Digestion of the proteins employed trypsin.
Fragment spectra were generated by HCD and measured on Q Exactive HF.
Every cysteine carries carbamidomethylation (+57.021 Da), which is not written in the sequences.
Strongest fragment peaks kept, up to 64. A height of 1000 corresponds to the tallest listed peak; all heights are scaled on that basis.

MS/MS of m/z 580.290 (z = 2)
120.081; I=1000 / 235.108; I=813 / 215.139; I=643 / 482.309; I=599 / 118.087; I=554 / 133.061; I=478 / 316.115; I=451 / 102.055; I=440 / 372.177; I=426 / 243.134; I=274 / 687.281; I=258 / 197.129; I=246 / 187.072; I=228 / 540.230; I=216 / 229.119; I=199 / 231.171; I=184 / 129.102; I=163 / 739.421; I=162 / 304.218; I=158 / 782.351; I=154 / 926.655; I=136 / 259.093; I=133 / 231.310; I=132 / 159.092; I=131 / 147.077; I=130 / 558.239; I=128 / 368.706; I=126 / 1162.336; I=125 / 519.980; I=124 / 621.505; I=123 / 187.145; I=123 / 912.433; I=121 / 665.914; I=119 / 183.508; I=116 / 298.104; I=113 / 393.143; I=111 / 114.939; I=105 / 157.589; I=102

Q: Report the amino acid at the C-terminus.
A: Valine, symbol V.

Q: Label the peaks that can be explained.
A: y1 +V = 118.09; y2 +I = 231.17; b2 +EI = 243.13; b3 +E = 372.18; b5 +GE = 558.24; b6 +E = 687.28; b5-H2O = 540.23; b7-H2O = 782.35; a1 = 102.06; a2 = 215.14; internal-EGE-H2O = 298.10; internal-EGE = 316.12

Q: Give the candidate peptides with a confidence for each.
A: EIEGEEIEIV, 0.99

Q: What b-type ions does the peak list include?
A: b2, b3, b5 and b6.

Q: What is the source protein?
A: Heterogeneous nuclear ribonucleoprotein R (HNRNPR, O43390), residues 398 to 407.

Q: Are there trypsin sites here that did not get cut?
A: Missed cleavages: none.

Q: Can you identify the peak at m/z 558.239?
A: m/z 558.239 = b5; the first 5 residues (EIEGE), charge 1+.